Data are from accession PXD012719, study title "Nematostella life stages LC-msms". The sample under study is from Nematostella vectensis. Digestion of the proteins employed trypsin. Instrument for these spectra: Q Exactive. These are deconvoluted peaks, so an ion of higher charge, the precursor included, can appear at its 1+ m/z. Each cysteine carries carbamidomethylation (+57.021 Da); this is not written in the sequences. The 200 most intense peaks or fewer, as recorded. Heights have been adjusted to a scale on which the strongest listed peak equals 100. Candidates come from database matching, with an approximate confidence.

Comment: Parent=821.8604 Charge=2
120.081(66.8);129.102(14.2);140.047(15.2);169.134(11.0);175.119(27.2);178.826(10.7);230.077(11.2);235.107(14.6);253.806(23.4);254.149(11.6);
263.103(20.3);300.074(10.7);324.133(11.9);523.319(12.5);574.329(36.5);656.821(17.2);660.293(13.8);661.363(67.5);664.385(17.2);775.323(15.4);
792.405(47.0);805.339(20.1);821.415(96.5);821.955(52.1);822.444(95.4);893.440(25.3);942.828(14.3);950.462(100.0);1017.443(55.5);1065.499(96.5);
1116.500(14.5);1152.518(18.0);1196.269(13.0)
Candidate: FDNNSDGTMSSAQLR
P(correct): 0.99
Calculated mass: 1641.7053 Da | Precursor mass error: +0.6 ppm | Intensity explained: 45% | Taxon: Nematostella vectensis | Measured neutral mass: 1641.706 Da | Specificity: one end was not made by the enzyme | Stretches of unproven order: F1-D2, N3-S5, G7-T8, S11-L14
What each peak is: 175.119 is y1, 574.329 is y5, 661.363 is y6, 792.405 is y7, 950.462 is y9, 1065.499 is y10, 263.103 is b2, 235.107 is a2, 230.077 is internal-DN, 120.081 is imm F